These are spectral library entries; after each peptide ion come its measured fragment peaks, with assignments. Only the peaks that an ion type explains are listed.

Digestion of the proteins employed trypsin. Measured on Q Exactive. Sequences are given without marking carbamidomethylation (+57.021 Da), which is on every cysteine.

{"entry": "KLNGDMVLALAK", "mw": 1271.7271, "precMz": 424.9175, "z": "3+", "peak_mz": [104.054,129.102,130.087,147.113,157.134,172.072,185.129,185.166,200.140,201.124,213.160,218.150,224.177,256.167,284.198,287.098,298.213,331.235,356.225,400.183,402.273,418.140,510.268,511.255,515.356,528.280,614.420,631.321,659.317,730.391,758.385], "I": [0.42,1.00,0.34,0.67,0.48,0.15,0.76,0.34,0.14,0.11,0.15,0.96,0.04,0.10,0.16,0.20,0.25,0.50,0.04,0.05,0.73,0.12,0.09,0.09,0.77,0.87,0.07,0.04,0.31,0.04,0.09], "ion": ["imm M","y1-H2O","y1-NH3","y1","int. LA-CO","int. NG","int. LA","int. VL-CO","y2-H2O","y2-NH3","int. VL","y2","b2-H2O","int. ALA","int. VLA","int. NGD","int. LAL","y3","b3","int. LNGD","y4","int. NGDM","b5-H2O","b5-NH3","y5","b5","y6","a6","b6","a7","b7"]}
Match probability: 0.99

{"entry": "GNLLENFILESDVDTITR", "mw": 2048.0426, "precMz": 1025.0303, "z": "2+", "peak_mz": [120.081,172.072,175.119,243.134,257.160,285.156,381.215,398.242,490.297,624.297,704.391,819.414,906.449,1035.485,1131.546,1148.582,1261.658,1408.717,1522.761,1651.789], "I": [0.45,0.75,0.10,0.11,0.10,0.69,0.07,0.07,0.68,0.07,0.49,0.13,0.29,0.68,0.09,1.00,0.65,0.32,0.34,0.19], "ion": ["imm F","b2","y1","int. LE","a3","b3","b4-NH3","b4","y4","b6-NH3","y6","y7","y8","y9","y10-NH3","y10","y11","y12","y13","y14"]}
Match probability: 0.99

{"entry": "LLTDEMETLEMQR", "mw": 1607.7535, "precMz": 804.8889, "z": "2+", "peak_mz": [102.055,104.053,157.108,158.093,175.120,187.145,189.088,199.072,199.181,215.139,217.083,227.176,243.134,245.077,260.107,286.151,303.176,346.124,434.219,459.209,563.260,676.346,760.373,777.397,888.424,906.439,1037.473,1148.496,1166.527,1281.538,1382.592], "I": [0.06,0.09,0.03,0.10,0.48,0.04,0.06,0.04,1.00,0.11,0.36,0.43,0.06,0.13,0.05,0.12,0.09,0.22,0.29,0.04,0.24,0.22,0.04,0.51,0.11,0.34,0.64,0.05,0.30,0.21,0.64], "ion": ["imm E","imm M","y1-H2O","y1-NH3","y1","int. LT-CO","int. TD-CO","int. TD-H2O","a2","int. LT","int. TD","b2","int. LE","int. DE","int. MQ","y2-NH3","y2","int. TDE","y3","int. LTDE","y4","y5","y6-NH3","y6","y7-H2O","y7","y8","y9-H2O","y9","y10","y11"]}
Match probability: 0.99